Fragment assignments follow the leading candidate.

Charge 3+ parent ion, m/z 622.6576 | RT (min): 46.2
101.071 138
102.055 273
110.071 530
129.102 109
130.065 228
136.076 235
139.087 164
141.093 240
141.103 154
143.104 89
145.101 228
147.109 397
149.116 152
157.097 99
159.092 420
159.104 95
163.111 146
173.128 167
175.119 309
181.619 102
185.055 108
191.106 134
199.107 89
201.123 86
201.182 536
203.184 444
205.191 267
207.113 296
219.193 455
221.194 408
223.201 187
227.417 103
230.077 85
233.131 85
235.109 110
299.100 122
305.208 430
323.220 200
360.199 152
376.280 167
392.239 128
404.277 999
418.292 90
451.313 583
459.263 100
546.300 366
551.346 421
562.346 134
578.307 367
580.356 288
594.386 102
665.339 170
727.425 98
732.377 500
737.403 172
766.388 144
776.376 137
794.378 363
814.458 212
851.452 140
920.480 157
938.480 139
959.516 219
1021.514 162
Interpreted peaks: imm(Q) at 101.071, imm(E) at 102.055, imm(W) at 159.092, y1 at 175.119, y3 at 360.199, b1 at 392.239, y4 at 459.263, y5 at 546.300, b3 at 578.307, b4 at 665.339, y6 at 732.377, a5 at 766.388, b5-H2O at 776.376, b5 at 794.378, y9 at 959.516, b8 at 1021.514
Top candidate: (itraq8)-SAN(deam)SELGGIWSVGQR (very strong, 98%)
Calculated monoisotopic mass: 1864.9586 Da
Precursor mass error: -4.1 ppm
Matched intensity: 26%
Backbone bonds with an ion: 11 of 14
Protein match: COP9 signalosome complex subunit 8 (COPS8, A0A8C2RX24)
Species: Capra hircus
Precursor neutral mass: 1864.951 Da

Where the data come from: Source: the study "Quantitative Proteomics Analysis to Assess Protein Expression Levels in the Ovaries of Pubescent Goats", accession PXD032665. The sample under study is from Capra hircus. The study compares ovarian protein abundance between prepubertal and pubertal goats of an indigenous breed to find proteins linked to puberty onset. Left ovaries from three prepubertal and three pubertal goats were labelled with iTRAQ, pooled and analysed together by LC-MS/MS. Sample conditions: strain: Anhui white goat; material: ovary; itraq mix: prepubertal and pubertal ovaries. The proteins were cleaved with trypsin. The measurements were made on Q Exactive HF.